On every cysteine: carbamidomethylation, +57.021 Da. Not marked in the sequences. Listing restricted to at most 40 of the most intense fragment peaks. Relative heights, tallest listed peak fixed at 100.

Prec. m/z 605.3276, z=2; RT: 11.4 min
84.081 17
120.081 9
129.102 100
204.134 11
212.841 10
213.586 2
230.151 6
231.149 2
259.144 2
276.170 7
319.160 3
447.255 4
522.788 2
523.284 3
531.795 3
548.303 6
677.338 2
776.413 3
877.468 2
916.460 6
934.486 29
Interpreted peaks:
ion	m/z
imm K-NH3	84.08
imm F	120.08
y_1-H2O	129.10
y_2	204.13
internal TK	230.15
b_2-NH3	259.14
b_2	276.17
y_3	319.16
y_4	447.26
y_10-H2O^2	522.79
y_10-NH3^2	523.28
y_10^2	531.80
y_5	548.30
y_7	776.41
y_8	877.47
y_9	934.49
ID: FKGTVETKDGK
Chance of being right: 99%
Calculated monoisotopic mass: 1208.6401 Da | Error: +0.5 ppm | Explained intensity: 90% | Cleavages seen: 8 of 10 | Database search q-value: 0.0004 | Protein: Glyceraldehyde-3-phosphate dehydrogenase (DPMN_123012, A0A9D4GTI0) | Protein positions: 56-66 | Organism: Dreissena polymorpha | Stretches of unproven order: V5-E6, G10-K11

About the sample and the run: Taxon: Dreissena polymorpha. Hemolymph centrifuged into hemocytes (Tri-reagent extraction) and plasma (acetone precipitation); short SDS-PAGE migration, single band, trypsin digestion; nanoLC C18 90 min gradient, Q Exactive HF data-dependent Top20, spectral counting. The digest was prepared with trypsin. The experiment used Q Exactive HF as its mass spectrometer.